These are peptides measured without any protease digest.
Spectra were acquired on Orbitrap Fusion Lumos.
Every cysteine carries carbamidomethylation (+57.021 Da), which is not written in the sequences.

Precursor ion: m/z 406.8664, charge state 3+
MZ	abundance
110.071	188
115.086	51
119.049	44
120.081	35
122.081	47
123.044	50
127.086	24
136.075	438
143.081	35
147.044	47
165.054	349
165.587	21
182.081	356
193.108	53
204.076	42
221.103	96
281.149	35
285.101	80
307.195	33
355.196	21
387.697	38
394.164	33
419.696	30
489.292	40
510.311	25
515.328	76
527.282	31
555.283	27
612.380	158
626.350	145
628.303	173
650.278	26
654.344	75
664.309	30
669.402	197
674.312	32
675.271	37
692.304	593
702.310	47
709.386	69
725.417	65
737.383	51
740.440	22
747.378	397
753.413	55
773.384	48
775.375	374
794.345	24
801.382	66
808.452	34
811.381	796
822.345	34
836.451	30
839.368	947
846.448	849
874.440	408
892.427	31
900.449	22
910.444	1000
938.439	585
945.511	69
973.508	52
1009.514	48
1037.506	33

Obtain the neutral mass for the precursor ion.
It comes to 1217.577 Da, via (m/z − 1.00728) × 3.

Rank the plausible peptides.
HM(+15.99)HNRFVVY
How sure: 99%
Runners-up: none in contention

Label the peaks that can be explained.
mz,ion
110.071,immonium H
120.081,immonium F
136.075,immonium Y
182.081,y1
221.103,b2-64
281.149,y2
285.101,b2
394.164,a3
527.282,y4
628.303,b5-64
664.309,a5
675.271,b5-17
692.304,b5
775.375,b6-64
811.381,a6
822.345,b6-17
839.368,b6
874.440,b7-64
910.444,a7
938.439,b7
973.508,b8-64
1009.514,a8
1037.506,b8

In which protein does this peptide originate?
Beta-adrenergic receptor kinase 1 (GRK2, P25098, Homo sapiens), residues 307 to 315; number of other genes with the same peptide: 1.

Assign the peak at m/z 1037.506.
m/z 1037.506 = b8; the first 8 residues (HMHNRFVV), charge 1+.

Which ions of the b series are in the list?
b2, b5, b6, b7 and b8.

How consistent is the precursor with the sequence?
theoretical_mz=406.8661; error=+0.8 ppm.